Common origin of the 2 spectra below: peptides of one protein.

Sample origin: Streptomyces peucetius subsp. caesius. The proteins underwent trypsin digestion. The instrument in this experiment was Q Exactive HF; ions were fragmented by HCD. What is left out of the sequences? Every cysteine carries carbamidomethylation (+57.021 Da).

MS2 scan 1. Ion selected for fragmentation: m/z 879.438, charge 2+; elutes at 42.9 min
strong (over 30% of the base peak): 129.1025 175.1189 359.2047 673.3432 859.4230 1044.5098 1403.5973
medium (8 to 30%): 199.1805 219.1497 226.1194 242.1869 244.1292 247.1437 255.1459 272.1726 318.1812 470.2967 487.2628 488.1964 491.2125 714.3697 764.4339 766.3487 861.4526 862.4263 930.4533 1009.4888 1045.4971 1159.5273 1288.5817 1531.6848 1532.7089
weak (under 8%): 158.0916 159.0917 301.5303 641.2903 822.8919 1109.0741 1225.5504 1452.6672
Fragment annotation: 175.1189 is y1 | 272.1726 is y2 | 359.2047 is y3 | 487.2628 is y4 | 673.3432 is y5 | 859.4230 is y6 | 930.4533 is y7 | 1044.5098 is y8 | 1159.5273 is y9 | 1288.5817 is y10 | 1403.5973 is y11 | 1531.6848 is y12 | 766.3487 is y12^2 | 822.8919 is y13^2 | 470.2967 is b4 | 714.3697 is b6 | 158.0916 is y1-NH3 | 255.1459 is y2-NH3 | 199.1805 is a2 | 242.1869 is internal-LK | 244.1292 is internal-KD | 488.1964 is internal-KDED | 159.0917 is W immonium
Top hit: LLKDEDNAWWQSPR [very strong]

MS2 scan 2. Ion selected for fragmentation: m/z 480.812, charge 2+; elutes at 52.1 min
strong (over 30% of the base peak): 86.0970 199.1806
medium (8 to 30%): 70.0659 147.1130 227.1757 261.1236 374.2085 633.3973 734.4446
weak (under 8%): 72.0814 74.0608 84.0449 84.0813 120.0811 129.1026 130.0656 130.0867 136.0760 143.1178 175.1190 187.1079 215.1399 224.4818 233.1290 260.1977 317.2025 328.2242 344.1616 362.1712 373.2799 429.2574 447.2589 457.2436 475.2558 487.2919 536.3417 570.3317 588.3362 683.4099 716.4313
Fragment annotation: 147.1130 is y1 | 260.1977 is y2 | 373.2799 is y3 | 536.3417 is y4 | 633.3973 is y5 | 317.2025 is y5^2 | 734.4446 is y6 | 227.1757 is b2 | 328.2242 is b3 | 588.3362 is b5 | 129.1026 is y1-H2O | 130.0867 is y1-NH3 | 716.4313 is y6-H2O | 570.3317 is b5-H2O | 683.4099 is b6-H2O | 199.1806 is a2 | 215.1399 is internal-LT | 233.1290 is internal-PY-CO | 261.1236 is internal-PY | 344.1616 is internal-TPY-H2O | 362.1712 is internal-TPY | 374.2085 is internal-PYL | 475.2558 is internal-LTPY | 487.2919 is internal-PYLL | 70.0659 is P immonium | 74.0608 is T immonium | 84.0813 is K-NH3 immonium | 86.0970 is L/I immonium | 136.0760 is Y immonium
Top hit: LLTPYLLK [very strong]

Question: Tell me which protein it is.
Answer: Penicillin acylase family protein (OGH68_15010, A0ABY6I9K5).

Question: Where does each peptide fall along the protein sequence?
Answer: LLTPYLLK (644-651), LLKDEDNAWWQSPR (754-767).

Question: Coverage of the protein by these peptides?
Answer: 2% (22 of 932 residues).